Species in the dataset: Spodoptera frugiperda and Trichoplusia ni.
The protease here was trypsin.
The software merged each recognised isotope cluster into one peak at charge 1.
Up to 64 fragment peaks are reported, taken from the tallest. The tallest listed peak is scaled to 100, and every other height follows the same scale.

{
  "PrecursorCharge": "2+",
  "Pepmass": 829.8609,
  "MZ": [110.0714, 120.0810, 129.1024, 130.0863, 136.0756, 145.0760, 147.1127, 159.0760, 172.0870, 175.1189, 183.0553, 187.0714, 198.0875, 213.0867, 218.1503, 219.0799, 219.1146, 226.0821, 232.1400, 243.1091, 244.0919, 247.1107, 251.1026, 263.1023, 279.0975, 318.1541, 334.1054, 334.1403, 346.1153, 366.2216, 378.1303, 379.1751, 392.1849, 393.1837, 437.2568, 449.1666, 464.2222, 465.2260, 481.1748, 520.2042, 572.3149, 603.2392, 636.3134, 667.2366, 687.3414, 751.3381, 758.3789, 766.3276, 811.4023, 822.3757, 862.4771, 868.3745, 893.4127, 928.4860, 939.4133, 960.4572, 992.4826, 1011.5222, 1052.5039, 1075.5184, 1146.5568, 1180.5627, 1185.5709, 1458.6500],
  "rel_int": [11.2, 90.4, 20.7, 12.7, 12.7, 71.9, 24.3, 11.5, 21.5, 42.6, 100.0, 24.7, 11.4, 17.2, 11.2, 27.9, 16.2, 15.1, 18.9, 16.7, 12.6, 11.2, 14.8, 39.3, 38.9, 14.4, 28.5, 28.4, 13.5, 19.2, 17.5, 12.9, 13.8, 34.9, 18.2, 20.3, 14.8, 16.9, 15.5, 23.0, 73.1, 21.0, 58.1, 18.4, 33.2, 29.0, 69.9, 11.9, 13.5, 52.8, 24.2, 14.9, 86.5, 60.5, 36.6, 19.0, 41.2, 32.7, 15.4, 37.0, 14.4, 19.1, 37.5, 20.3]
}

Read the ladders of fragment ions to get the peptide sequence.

The neutral mass of the precursor (m/z 829.8609, 2+) is 1657.707 Da.

y ions, from the C-terminus, starting at water plus a proton (19.018):
y1 175.1189: +156.1011 = R
y2 232.1400: +57.0211 = G
y3 379.1751: +147.0351 = M(+15.99)
y? 636.3134: +257.1383 = a gap (could be E + K, or R + T, in either order)
y? 751.3381: +115.0247 = D
y? 822.3757: +71.0376 = A
y? 893.4127: +71.0370 = A
y? 992.4826: +99.0699 = V
Whole peptide (MH+) minus the last y ion: 666.23 = residues not identified by this step

With a proton (1.007) as the starting point, the b ladder from the N-terminus reads:
b? 187.0714: +186.0641 = a gap (could be W, or A + D, or E + G, in either order)
b? 334.1403: +147.0689 = F
b? 449.1666: +115.0263 = D
b? 520.2042: +71.0376 = A
b? 667.2366: +147.0324 = M(+15.99)

From these steps alone: (186.0641 Da)FDAM[Oxidation]VAAD(257.1383 Da)M[Oxidation]GR.

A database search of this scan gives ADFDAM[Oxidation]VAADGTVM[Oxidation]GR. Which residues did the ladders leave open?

AD accounts for the 186.0641 gap (calc. 186.064).
GTV accounts for the 257.1383 gap (calc. 257.138).
Total: 1657.708 Da calculated, 1657.707 Da from the precursor.

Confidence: 99%
Annotation: 120.0810 = imm F, 159.0760 = a2, 175.1189 = y1, 187.0714 = b2, 232.1400 = y2, 244.0919 = int ADG, 334.1054 = int DAM[Oxidation], 334.1403 = b3, 378.1303 = int DFD, 379.1751 = y3, 449.1666 = b4, 481.1748 = int FDAM[Oxidation], 520.2042 = b5, 572.3149 = y6-CH4SO, 603.2392 = b6-CH4SO, 636.3134 = y6, 667.2366 = b6, 687.3414 = y7-CH4SO, 751.3381 = y7, 758.3789 = y8-CH4SO, 822.3757 = y8, 893.4127 = y9, 928.4860 = y10-CH4SO, 992.4826 = y10, 1075.5184 = y11-CH4SO, 1146.5568 = y12-CH4SO